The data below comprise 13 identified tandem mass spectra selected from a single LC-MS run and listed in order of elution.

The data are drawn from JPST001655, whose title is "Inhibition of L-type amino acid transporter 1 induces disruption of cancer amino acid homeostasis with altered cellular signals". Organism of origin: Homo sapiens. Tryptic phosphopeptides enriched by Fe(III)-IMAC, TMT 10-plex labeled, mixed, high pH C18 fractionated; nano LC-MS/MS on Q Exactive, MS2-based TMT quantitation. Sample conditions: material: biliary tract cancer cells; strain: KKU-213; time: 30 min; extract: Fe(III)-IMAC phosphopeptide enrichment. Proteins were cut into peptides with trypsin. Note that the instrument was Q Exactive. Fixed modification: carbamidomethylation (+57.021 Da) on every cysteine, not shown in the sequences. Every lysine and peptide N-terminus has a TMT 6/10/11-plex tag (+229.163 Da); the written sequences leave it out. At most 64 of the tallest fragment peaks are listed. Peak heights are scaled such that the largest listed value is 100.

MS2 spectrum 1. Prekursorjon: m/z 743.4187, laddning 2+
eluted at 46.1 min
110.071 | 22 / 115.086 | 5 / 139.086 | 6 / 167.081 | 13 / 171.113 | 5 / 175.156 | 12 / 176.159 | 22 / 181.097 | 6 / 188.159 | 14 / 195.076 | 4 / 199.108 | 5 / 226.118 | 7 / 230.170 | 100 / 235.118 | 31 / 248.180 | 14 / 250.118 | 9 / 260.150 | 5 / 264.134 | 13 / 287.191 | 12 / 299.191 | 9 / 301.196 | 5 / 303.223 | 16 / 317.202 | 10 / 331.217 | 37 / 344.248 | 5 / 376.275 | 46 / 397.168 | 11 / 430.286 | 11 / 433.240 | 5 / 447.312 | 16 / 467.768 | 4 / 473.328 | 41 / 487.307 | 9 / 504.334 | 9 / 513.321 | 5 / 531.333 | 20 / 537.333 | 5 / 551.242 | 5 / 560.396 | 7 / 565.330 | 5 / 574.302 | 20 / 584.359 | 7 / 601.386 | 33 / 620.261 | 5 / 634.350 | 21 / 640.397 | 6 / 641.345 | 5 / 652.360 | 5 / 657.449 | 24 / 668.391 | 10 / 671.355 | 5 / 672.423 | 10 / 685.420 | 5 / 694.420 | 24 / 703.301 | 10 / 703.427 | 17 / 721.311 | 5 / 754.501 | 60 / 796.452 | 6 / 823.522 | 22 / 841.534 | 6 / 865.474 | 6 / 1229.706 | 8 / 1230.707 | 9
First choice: TPHS(+79.97)PPLAK - 99%
Chemical formula: C59[13C]8H111N14[15N]2O19P
Error: +4.7 ppm
Cleavages seen: 7 of 8
Peak assignments:
  230.170 cleaved tag
  754.501 y5
  376.275 y1
  331.217 b1
  657.449 y4
  694.420 prec-H3PO4++
  823.522 y6-H3PO4
  110.071 imm. H
  634.350 b4-H3PO4
  303.223 a1
  447.312 y2
  430.286 y2-NH3
  560.396 y3
  565.330 b3
  537.333 a3

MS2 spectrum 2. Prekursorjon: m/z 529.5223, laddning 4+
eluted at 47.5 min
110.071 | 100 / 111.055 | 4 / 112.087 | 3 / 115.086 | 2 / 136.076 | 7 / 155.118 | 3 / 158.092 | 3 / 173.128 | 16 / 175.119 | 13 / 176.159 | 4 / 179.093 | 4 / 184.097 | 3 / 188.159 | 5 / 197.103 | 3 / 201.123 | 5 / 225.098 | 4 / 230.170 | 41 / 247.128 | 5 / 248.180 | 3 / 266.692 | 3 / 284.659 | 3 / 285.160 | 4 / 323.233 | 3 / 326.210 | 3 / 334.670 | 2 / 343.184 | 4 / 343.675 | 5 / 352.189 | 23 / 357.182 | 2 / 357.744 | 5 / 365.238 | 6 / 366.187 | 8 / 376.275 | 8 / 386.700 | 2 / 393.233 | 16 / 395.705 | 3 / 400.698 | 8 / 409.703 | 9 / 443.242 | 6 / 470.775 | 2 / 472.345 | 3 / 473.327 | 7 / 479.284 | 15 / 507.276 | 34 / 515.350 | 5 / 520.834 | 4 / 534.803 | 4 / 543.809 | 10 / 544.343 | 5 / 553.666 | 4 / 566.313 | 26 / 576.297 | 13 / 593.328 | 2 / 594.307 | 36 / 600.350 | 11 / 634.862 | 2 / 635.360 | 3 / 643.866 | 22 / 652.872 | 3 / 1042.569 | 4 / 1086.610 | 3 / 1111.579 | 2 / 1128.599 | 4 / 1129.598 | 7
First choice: YNSHSLENES(+79.97)IKR - 99%
Chemical formula: C82[13C]8H146N23[15N]2O31P
Error: +1.8 ppm
Cleavages seen: 8 of 12
Peak assignments:
  110.071 imm. H
  230.170 cleaved tag
  594.307 b3
  507.276 b2
  566.313 a3
  643.866 y9-H3PO4++
  393.233 b1
  173.128 SL-CO internal
  479.284 a2
  576.297 b3-H2O
  175.119 y1
  600.350 y8-H3PO4++
  543.809 y7-H3PO4++
  409.703 b5++
  400.698 b5-H2O++
  366.187 b4++
  136.076 imm. Y
  365.238 a1
  515.350 y2-NH3
  201.123 SL internal
  357.744 y4-H3PO4++
  225.098 SH internal
  197.103 SH-CO internal
  1086.610 y7-H3PO4
  112.087 imm. R-NH3
  266.692 y2++
  158.092 y1-NH3
  323.233 y3++
  357.182 b4-H2O++

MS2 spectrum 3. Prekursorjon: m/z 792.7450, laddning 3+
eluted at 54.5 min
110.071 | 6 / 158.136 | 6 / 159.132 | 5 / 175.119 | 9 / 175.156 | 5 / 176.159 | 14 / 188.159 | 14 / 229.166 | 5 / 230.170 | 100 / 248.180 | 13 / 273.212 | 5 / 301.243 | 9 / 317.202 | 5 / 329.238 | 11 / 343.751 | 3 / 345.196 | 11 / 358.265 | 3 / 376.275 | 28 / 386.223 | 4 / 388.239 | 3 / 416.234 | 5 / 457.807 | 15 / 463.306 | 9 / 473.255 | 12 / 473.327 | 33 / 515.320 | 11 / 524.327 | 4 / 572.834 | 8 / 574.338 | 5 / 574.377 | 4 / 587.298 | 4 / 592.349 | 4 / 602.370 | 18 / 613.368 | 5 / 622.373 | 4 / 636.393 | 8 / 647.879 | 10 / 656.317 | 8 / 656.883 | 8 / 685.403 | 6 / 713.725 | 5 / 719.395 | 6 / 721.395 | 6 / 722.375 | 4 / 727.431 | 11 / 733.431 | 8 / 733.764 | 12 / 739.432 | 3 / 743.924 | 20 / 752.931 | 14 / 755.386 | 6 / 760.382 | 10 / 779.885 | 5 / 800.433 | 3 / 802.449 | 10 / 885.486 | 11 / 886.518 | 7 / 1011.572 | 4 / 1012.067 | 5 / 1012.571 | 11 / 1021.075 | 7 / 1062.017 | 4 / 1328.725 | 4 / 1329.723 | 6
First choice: DAGGGS(+79.97)VLKS(+79.97)PSQTPK - 85%; else DAGGGS(+79.97)VLKSPS(+79.97)QTPK - 5%
Localization is not certain.
Chemical formula: C88[13C]12H171N22[15N]3O36P2
Error: +1.0 ppm
Cleavages seen: 8 of 15
Peak assignments, assuming the first:
  230.170 cleaved tag
  473.327 y2
  376.275 y1
  473.255 b3
  345.196 b1
  656.317 b6-H3PO4
  886.518 y6
  685.403 y4-NH3
  755.386 b7-H3PO4
  416.234 b2
  613.368 b9-H3PO4++
  317.202 a1
  574.377 y3
  587.298 b5
  358.265 y1-H2O
  388.239 a2

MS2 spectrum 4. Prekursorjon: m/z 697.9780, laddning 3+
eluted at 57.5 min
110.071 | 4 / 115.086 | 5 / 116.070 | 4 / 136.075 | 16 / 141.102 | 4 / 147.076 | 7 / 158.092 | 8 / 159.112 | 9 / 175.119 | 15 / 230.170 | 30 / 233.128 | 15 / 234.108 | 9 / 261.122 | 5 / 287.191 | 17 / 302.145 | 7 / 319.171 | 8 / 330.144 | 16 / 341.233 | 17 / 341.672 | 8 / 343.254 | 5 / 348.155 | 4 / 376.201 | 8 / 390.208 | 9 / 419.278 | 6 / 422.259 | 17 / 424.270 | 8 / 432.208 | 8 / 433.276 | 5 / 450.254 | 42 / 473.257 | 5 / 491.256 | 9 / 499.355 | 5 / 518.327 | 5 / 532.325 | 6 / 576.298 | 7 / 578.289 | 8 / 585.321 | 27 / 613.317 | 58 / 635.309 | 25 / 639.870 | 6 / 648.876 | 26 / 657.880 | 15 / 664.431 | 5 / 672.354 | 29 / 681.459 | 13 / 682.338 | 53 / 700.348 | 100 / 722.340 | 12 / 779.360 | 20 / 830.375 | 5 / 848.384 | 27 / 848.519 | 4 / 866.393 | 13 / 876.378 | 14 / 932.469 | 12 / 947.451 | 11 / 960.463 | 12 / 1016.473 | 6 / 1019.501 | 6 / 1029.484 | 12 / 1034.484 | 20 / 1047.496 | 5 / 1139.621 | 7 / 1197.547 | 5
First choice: GYYSPYSVS(+79.97)GSGSTAGSR - 95%
Chemical formula: C84[13C]4H132N22[15N]O34P
Error: -1.3 ppm
Cleavages seen: 14 of 17
Peak assignments:
  700.348 b4
  613.317 b3
  682.338 b4-H2O
  450.254 b2
  230.170 cleaved tag
  672.354 a4
  585.321 a3
  848.384 y10-H3PO4
  635.309 y7
  1034.484 y12-H3PO4
  779.360 y9
  422.259 a2
  287.191 b1
  136.075 imm. Y
  330.144 YSP-H2O internal
  175.119 y1
  233.128 PY-CO internal
  722.340 y8
  960.463 b6
  1029.484 b7-H2O
  932.469 a6
  947.451 y11-H3PO4
  491.256 y5
  390.208 y4
  319.171 y3
  578.289 y6
  158.092 y1-NH3
  302.145 y3-NH3
  1019.501 a7
  1197.547 y13-H3PO4
  261.122 PY internal
  1047.496 b7
  348.155 YSP internal

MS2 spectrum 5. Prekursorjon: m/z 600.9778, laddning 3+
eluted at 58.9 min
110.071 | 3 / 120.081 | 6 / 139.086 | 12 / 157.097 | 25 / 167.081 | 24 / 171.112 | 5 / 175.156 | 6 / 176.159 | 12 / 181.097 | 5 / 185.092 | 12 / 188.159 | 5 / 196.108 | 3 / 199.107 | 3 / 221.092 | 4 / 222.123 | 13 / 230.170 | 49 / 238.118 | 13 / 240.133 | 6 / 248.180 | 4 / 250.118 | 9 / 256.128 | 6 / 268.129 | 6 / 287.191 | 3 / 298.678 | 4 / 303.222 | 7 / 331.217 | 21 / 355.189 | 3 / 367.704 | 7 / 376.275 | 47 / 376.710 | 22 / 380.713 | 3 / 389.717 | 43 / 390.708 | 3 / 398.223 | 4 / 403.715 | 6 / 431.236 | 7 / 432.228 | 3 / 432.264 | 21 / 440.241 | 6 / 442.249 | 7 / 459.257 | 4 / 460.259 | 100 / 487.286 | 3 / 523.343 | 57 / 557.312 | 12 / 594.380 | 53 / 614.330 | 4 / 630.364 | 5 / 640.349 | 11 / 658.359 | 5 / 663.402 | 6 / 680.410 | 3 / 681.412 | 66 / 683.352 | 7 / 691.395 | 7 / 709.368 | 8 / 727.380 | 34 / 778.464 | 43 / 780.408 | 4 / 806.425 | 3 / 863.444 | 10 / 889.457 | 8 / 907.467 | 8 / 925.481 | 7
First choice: TEPTS(+79.97)PTPSAFK - 90%; else TEPTSPT(+79.97)PSAFK - 10%
Localization is not certain.
Chemical formula: C72[13C]8H128N15[15N]2O27P
Error: +0.2 ppm
Cleavages seen: 9 of 11
Peak assignments, assuming the first:
  460.259 b2
  681.412 y4
  523.343 y2
  594.380 y3
  230.170 cleaved tag
  376.275 y1
  778.464 y5
  727.380 b5-H3PO4
  157.097 PS-CO internal
  167.081 PS-H2O internal
  331.217 b1
  432.264 a2
  238.118 PSA-H2O internal
  185.092 PS internal
  557.312 b3
  640.349 b4-H2O
  925.481 b7-H3PO4
  303.222 a1
  442.249 b2-H2O
  120.081 imm. F
  663.402 y4-H2O
  256.128 PSA internal
  630.364 a4
  171.112 PT-CO internal
  658.359 b4
  181.097 PT-H2O internal
  199.107 PT internal

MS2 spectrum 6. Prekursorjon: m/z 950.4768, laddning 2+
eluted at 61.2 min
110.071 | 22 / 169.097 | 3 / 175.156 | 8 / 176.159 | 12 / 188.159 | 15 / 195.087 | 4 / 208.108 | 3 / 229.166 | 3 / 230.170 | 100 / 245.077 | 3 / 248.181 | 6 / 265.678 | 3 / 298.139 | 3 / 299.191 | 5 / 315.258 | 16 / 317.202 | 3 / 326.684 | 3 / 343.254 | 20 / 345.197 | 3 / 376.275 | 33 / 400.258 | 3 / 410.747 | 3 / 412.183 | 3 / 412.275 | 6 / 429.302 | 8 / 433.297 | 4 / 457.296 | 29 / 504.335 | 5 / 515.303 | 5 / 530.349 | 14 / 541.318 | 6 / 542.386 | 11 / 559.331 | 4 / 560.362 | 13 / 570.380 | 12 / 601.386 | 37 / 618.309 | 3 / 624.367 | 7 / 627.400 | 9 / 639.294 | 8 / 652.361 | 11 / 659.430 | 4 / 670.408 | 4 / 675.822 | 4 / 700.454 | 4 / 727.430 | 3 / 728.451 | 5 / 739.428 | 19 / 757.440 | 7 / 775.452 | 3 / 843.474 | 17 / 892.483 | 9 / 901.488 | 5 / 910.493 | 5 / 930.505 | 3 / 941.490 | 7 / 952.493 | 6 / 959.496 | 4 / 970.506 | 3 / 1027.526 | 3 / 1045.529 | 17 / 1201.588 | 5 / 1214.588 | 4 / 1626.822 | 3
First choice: LNLGTDSDSS(+79.97)PQK - 95%
Chemical formula: C71[13C]8H133N18[15N]2O31P
Error: -0.1 ppm
Cleavages seen: 11 of 12
Peak assignments:
  230.170 cleaved tag
  601.386 y3
  376.275 y1
  457.296 b2
  343.254 b1
  843.474 b6
  1045.529 b8
  315.258 a1
  570.380 b3
  542.386 a3
  627.400 b4
  429.302 a2
  757.440 y5-H3PO4
  504.335 y2
  1201.588 b10-H3PO4
  901.488 prec-H3PO4++
  728.451 b5
  959.496 y7-H3PO4
  670.408 y4-H3PO4
  700.454 a5
  1027.526 b8-H2O
  930.505 b7

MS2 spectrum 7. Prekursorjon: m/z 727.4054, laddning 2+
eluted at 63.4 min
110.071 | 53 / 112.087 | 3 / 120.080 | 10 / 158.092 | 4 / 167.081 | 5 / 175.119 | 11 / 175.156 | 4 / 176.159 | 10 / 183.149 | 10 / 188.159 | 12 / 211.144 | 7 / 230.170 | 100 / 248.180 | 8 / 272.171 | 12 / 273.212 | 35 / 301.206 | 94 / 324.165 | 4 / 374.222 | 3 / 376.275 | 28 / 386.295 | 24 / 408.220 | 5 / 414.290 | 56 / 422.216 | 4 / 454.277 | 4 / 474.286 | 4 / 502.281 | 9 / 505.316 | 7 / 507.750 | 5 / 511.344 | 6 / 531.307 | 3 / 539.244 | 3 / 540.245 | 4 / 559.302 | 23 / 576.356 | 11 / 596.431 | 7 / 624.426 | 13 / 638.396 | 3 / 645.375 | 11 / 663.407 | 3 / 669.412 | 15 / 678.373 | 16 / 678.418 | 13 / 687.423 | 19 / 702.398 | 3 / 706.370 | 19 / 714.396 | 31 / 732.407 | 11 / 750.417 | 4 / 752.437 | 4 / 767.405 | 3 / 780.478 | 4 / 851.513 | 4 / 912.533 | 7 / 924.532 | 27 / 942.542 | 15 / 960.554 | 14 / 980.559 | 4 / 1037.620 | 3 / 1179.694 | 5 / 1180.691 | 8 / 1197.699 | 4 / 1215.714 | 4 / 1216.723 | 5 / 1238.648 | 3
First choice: ALPLSS(+79.97)AEK - 85%; else ALPLS(+79.97)SAEK - 15%
Localization is not certain.
Chemical formula: C56[13C]8H111N12[15N]2O21P
Error: -2.2 ppm
Cleavages seen: 7 of 8
Peak assignments, assuming the first:
  230.170 cleaved tag
  301.206 b1
  414.290 b2
  273.212 a1
  376.275 y1
  386.295 a2
  942.542 y7-H3PO4
  678.418 prec-H3PO4++
  624.426 b4
  576.356 y3
  732.407 y5-H3PO4
  645.375 y4-H3PO4
  596.431 a4
  505.316 y2
  511.344 b3
  851.513 b7-H3PO4
  780.478 b6-H3PO4
  980.559 b8-H3PO4

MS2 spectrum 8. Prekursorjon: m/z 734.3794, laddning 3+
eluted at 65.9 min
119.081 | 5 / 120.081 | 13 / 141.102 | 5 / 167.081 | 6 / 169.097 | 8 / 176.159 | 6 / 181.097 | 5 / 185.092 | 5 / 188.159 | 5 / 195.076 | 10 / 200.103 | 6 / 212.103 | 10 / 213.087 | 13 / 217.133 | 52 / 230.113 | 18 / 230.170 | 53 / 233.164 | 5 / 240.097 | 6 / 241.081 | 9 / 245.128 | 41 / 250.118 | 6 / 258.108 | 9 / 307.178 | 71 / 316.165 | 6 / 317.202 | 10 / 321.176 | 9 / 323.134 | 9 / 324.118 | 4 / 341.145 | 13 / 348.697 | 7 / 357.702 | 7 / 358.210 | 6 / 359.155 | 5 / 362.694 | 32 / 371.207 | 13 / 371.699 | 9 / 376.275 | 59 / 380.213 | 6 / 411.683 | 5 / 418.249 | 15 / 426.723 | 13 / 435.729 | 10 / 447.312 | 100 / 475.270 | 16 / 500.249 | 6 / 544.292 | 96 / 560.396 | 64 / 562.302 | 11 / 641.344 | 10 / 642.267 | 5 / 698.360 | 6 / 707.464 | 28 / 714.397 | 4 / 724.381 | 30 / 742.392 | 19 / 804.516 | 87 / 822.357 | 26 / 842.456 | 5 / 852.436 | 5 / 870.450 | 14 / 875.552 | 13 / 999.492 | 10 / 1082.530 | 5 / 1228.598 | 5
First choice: STGS(+79.97)PTQETQAPFIAK - 98%
Chemical formula: C88[13C]8H156N21[15N]2O33P
Error: -0.9 ppm
Cleavages seen: 10 of 15
Peak assignments:
  447.312 y2
  544.292 b4-H3PO4
  804.516 y5
  560.396 y3
  376.275 y1
  230.170 cleaved tag
  217.133 PF-CO internal
  245.128 PF internal
  707.464 y4
  822.357 b6-H2O
  742.392 b6-H3PO4
  230.113 TQ internal
  475.270 b3
  418.249 b2
  870.450 b7-H3PO4
  120.081 imm. F
  341.145 TQE-H2O internal
  875.552 y6
  317.202 b1
  641.344 b5-H3PO4
  212.103 TQ-H2O internal
  999.492 b8-H3PO4
  258.108 QE internal
  169.097 AP internal
  358.210 PFI internal
  240.097 QE-H2O internal
  316.165 APF internal
  200.103 QA internal
  141.102 AP-CO internal
  1228.598 b10-H3PO4
  642.267 b4
  359.155 TQE internal

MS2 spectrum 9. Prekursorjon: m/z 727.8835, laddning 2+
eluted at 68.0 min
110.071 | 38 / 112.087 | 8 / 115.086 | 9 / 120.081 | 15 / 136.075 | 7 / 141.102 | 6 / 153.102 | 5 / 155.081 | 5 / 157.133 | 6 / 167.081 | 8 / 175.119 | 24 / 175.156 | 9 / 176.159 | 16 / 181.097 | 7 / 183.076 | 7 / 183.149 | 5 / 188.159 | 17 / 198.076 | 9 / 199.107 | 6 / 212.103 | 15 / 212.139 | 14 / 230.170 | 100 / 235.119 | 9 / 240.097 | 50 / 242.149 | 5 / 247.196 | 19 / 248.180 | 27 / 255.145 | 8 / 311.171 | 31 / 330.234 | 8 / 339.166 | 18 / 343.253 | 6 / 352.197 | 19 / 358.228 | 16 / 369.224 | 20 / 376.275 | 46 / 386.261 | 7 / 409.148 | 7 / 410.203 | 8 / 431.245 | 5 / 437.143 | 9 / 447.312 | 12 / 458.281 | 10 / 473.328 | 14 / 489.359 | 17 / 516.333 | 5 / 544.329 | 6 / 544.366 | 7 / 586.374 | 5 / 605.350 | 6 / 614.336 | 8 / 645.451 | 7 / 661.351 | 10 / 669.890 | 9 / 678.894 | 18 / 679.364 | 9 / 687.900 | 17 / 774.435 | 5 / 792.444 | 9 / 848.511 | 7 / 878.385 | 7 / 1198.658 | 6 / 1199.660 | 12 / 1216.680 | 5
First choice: QSSFILT(+79.97)PPR - 90%
Chemical formula: C60[13C]4H105N15[15N]O20P
Error: -0.6 ppm
Cleavages seen: 5 of 9
Peak assignments:
  230.170 cleaved tag
  175.119 y1
  369.224 y3
  352.197 y3-NH3
  678.894 prec-H3PO4++
  358.228 b1
  120.081 imm. F
  661.351 b4-H2O
  679.364 b4
  792.444 b5
  112.087 imm. R-NH3
  330.234 a1
  255.145 y2-NH3
  774.435 b5-H2O

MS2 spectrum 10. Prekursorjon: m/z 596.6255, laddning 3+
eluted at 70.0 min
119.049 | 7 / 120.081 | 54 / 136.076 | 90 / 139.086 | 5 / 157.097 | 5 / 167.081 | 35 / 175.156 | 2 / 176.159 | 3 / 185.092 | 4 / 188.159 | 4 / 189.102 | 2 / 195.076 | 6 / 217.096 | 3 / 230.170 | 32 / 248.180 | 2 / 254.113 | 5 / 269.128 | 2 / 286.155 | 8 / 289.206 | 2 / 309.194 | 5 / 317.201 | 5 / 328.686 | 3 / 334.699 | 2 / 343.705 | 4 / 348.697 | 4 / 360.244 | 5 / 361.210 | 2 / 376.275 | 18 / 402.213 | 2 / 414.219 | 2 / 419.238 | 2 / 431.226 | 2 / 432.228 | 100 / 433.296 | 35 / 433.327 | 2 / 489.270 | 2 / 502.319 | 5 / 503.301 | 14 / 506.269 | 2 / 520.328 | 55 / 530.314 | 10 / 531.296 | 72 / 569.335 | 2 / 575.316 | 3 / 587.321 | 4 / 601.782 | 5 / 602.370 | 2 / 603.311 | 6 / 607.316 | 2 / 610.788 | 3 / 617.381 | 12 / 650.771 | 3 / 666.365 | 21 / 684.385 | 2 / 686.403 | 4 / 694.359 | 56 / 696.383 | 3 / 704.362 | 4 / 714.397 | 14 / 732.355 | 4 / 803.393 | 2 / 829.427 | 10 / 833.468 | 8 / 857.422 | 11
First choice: SDVYYFS(+79.97)PSGK - 99%
Chemical formula: C74[13C]8H121N14[15N]2O26P
Error: -2.1 ppm
Cleavages seen: 9 of 10
Peak assignments:
  432.228 b2
  136.076 imm. Y
  531.296 b3
  694.359 b4
  520.328 y3
  120.081 imm. F
  167.081 PS-H2O internal
  433.296 y2
  230.170 cleaved tag
  666.365 a4
  376.275 y1
  503.301 a3
  617.381 y4
  857.422 b5
  829.427 a5
  833.468 y6-H3PO4
  309.194 y4++
  317.201 b1
  157.097 PS-CO internal
  502.319 y3-H2O
  686.403 y5-H3PO4
  343.705 y5-H3PO4++
  185.092 PS internal
  289.206 a1
  414.219 b2-H2O

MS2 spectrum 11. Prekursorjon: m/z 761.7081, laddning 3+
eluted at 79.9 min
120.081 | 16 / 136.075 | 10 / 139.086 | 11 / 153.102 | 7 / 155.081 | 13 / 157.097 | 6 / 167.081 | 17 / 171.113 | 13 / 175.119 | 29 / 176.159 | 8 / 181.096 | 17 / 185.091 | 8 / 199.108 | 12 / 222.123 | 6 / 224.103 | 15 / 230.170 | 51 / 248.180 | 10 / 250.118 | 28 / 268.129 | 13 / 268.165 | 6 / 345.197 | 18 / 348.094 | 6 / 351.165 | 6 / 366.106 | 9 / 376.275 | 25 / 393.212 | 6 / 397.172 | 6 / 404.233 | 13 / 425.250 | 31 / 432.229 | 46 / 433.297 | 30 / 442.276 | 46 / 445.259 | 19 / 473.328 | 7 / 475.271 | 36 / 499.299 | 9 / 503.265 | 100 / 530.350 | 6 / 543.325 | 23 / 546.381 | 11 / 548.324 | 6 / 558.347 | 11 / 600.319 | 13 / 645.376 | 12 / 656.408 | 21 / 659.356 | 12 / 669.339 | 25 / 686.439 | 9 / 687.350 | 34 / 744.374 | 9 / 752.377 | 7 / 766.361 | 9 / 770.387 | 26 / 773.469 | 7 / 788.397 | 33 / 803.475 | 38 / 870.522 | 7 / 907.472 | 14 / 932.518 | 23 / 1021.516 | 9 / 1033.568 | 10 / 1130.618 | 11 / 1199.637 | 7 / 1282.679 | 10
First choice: DSAPSTPTS(+79.97)PTEFLTPGLR - 90%; else DSAPSTPT(+79.97)SPTEFLTPGLR - 5%
Localization is not certain.
Chemical formula: C94[13C]4H157N23[15N]O36P
Error: -0.4 ppm
Cleavages seen: 14 of 18
Peak assignments, assuming the first:
  503.265 b3
  230.170 cleaved tag
  442.276 y4
  432.229 b2
  803.475 y7
  475.271 a3
  687.350 b5
  788.397 b6
  425.250 y4-NH3
  175.119 y1
  770.387 b6-H2O
  669.339 b5-H2O
  543.325 y5
  932.518 y8
  656.408 y6
  345.197 b1
  167.081 PS-H2O internal
  181.096 TP-H2O internal
  120.081 imm. F
  171.113 GL internal
  600.319 b4
  155.081 PG internal
  404.233 a2
  659.356 a5
  199.108 TP internal
  1130.618 y10
  1033.568 y9
  366.106 PTS(+79.97) internal
  185.091 PS internal
  1199.637 y11-H3PO4
  157.097 PS-CO internal
  348.094 PTS(+79.97)-H2O internal
  268.165 PGL internal

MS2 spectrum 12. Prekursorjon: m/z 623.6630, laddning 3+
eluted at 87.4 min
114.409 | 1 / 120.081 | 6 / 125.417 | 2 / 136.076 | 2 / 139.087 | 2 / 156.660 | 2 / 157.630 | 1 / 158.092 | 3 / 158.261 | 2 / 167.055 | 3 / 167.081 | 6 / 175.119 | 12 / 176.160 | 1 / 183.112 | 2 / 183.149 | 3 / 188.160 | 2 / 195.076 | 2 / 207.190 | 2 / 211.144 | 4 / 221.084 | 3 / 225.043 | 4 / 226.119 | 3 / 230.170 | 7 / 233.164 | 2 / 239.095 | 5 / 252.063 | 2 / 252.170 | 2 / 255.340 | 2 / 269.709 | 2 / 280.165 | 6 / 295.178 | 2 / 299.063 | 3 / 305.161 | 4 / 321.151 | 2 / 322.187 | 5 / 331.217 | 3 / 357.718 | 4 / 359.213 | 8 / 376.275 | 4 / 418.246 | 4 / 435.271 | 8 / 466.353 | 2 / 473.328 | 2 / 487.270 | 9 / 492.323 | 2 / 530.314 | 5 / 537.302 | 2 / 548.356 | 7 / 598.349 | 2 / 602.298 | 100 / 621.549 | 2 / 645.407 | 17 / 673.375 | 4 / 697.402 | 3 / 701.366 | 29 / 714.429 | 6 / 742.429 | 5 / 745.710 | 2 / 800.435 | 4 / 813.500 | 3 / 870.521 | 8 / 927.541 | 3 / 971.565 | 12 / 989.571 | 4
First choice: EQDVVTGVS(+79.97)PLLFR - 99%
Chemical formula: C78[13C]4H135N19[15N]O27P
Error: +1.3 ppm
Cleavages seen: 10 of 13
Peak assignments:
  602.298 b3
  701.366 b4
  645.407 y5
  175.119 y1
  971.565 y9-H3PO4
  487.270 b2
  870.521 y8-H3PO4
  435.271 y3
  359.213 b1
  230.170 cleaved tag
  548.356 y4
  714.429 y6-H3PO4
  120.081 imm. F
  322.187 y2
  211.144 PL internal
  357.718 y6-H3PO4++
  673.375 a4
  418.246 y3-NH3
  800.435 b5
  305.161 y2-NH3
  813.500 y7-H3PO4
  158.092 y1-NH3
  183.149 PL-CO internal
  331.217 a1

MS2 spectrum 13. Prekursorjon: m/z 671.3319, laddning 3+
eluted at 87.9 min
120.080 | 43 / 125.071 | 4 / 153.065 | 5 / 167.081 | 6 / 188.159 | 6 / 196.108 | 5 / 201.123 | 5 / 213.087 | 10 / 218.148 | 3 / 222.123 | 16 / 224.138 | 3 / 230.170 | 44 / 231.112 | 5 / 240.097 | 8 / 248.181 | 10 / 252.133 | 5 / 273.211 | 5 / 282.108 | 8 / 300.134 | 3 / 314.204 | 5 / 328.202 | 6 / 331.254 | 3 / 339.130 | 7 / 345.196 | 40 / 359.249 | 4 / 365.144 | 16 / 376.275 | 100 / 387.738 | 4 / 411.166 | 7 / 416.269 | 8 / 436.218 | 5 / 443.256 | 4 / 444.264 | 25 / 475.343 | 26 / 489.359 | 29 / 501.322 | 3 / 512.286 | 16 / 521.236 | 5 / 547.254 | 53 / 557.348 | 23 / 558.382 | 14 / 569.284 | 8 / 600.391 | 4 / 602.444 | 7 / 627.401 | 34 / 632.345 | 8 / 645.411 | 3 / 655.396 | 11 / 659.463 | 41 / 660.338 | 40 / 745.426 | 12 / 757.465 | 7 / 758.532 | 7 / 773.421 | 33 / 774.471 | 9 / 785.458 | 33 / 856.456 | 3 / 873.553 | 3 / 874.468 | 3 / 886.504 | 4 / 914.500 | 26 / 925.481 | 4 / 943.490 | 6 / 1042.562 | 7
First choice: DVLDIEQFS(+79.97)T(+79.97)VK - 99%
Chemical formula: C78[13C]8H142N16[15N]2O32P2
Error: +0.8 ppm
Cleavages seen: 8 of 11
Peak assignments:
  376.275 y1
  230.170 cleaved tag
  120.080 imm. F
  345.196 b1
  785.458 b5
  475.343 y2
  914.500 b6
  444.264 b2
  557.348 b3
  558.382 y3-H3PO4
  416.269 a2
  1042.562 b7
  757.465 a5
  886.504 a6
  359.249 y1-NH3